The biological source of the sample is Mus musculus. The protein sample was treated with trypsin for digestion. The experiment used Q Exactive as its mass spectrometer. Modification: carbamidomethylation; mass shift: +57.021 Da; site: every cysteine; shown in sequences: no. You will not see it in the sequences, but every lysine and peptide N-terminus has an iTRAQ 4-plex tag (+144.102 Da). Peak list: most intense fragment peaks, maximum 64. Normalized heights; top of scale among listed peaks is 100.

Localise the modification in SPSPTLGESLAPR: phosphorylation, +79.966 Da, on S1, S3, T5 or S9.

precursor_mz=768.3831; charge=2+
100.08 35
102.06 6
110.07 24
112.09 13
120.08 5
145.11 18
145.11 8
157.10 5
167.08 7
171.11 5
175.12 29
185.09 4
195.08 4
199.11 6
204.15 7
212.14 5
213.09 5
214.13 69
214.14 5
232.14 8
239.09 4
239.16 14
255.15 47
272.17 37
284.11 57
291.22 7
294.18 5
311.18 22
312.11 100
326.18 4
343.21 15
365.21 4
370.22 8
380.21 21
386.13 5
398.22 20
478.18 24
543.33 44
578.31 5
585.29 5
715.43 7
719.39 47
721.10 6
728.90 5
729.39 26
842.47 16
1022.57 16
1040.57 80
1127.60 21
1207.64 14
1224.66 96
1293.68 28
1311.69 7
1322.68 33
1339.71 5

The site that agrees with b1 at 312.11, y11 at 1127.60 and y12 at 1224.66 is S1 and not S3. b1 at 312.11, y10 at 1040.57 and y12 at 1224.66: consistent with S1, not with T5. A modification at S1 accounts for b1 at 312.11, y10 at 1040.57 and y12 at 1224.66, whereas one at S9 does not. The site turns out to be S1: S[Phospho]PSPTLGESLAPR.

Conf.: very high, 99%
Annotated peaks: 175.12 (y1), 272.17 (y2), 343.21 (y3), 543.33 (y5), 729.39 (y7), 842.47 (y8), 1040.57 (y10), 1127.60 (y11), 1224.66 (y12), 312.11 (b1), 255.15 (y2-NH3), 326.18 (y3-NH3), 1022.57 (y10-H2O), 1207.64 (y12-NH3), 311.18 (b2-H3PO4), 398.22 (b3-H3PO4), 478.18 (b3-H2O), 284.11 (a1), 719.39 (precursor-H3PO4++), 157.10 (internal PS-CO), 167.08 (internal PS-H2O), 171.11 (internal LG), 185.09 (internal PS), 199.11 (internal PT), 585.29 (internal PTLGES), 102.06 (imm E), 112.09 (imm R-NH3), 145.11 (tag ion)